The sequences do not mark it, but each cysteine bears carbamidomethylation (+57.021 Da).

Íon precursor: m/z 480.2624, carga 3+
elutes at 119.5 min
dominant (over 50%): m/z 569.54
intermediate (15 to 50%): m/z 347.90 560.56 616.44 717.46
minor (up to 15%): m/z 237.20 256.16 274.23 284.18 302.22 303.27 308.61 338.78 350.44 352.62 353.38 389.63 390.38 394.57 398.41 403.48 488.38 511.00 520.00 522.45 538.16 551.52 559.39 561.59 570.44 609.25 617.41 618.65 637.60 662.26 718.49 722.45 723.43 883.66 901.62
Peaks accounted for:
y4	488.38
y5 +A	559.39
y6 +G	616.44
y7 +T	717.46
y9 +AL	901.62
y10²⁺ +H	520.00
y11²⁺ +V	569.54
b2 +DW	302.22
b5 +VHA	609.25
b6 +L	722.45
y10-H2O²⁺	511.00
y11-H2O²⁺	560.56
b2-H2O	284.18
b7-H2O²⁺	403.48
a2	274.23
y6+i	617.41
y7+i	718.49
b6+i	723.43
Sequence: DWVHALTGAEVLK (prob. 99%)
Theoretical neutral mass: 1437.7616 Da
From protein: nitrite reductase (cytochrome; ammonia-forming) (B9G79_05130, A0A1Z3N6A3)
Protein positions: 282-294
Organism: Bdellovibrio bacteriovorus
Precursor neutral mass: 1437.765 Da

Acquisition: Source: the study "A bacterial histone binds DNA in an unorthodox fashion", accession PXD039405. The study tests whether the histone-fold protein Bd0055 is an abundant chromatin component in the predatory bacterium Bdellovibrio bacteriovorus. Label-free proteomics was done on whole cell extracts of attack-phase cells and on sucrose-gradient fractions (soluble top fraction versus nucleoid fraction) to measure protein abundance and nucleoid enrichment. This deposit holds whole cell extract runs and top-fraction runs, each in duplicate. Experimental condition: organism: Bdellovibrio bacteriovorus; material: cells; extract: sucrose gradient top fraction (soluble cytosolic proteins); method: LTQ Orbitrap Velos, CID, 120 min stepped gradient. Cleaved with trypsin. Spectra were acquired by CID fragmentation. Fragments were measured at unit resolution, so match them within 0.5 m/z.